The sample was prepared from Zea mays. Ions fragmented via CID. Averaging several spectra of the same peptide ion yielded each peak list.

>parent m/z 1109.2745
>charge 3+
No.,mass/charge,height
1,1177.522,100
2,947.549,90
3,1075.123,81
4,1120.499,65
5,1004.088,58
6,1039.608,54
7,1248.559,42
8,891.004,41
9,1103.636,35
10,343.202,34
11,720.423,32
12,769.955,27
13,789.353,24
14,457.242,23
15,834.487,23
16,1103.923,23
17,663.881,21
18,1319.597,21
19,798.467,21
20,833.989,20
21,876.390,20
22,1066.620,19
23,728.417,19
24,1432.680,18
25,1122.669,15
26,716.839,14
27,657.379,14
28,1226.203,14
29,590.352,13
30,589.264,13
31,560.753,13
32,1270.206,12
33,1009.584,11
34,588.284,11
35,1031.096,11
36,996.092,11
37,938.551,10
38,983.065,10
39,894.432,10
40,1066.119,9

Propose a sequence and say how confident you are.
- KGSLGTIAPIAIGFIVGANILAAGPFSGGSMNPAR	0.99

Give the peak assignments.
343.202 (y3 +PAR), 457.242 (y4 +N), 588.284 (y5 +M), 789.353 (y8 +GGS), 876.390 (y9 +S), 1120.499 (y11 +PF), 560.753 (y11²⁺), 1177.522 (y12 +G), 589.264 (y12²⁺), 1248.559 (y13 +A), 1319.597 (y14 +A), 1432.680 (y15 +L), 716.839 (y15²⁺), 894.432 (y19²⁺), 657.379 (b7), 728.417 (b8 +A), 938.551 (b10 +PI), 1009.584 (b11 +A), 1122.669 (b12 +I), 590.352 (b13²⁺ +G), 663.881 (b14²⁺ +F), 720.423 (b15²⁺ +I), 769.955 (b16²⁺ +V), 798.467 (b17²⁺ +G), 833.989 (b18²⁺ +A), 891.004 (b19²⁺ +N), 947.549 (b20²⁺ +I), 1004.088 (b21²⁺ +L), 1039.608 (b22²⁺ +A), 1075.123 (b23²⁺ +A), 1103.636 (b24²⁺ +G), 1031.096 (b22-NH3²⁺), 1066.119 (b23-H2O²⁺), 1066.620 (b23-NH3²⁺), 834.487 (b18²⁺ iso1)

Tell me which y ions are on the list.
y3, y4, y5, y8, y9, y11, y12, y13, y14, y15 and y19.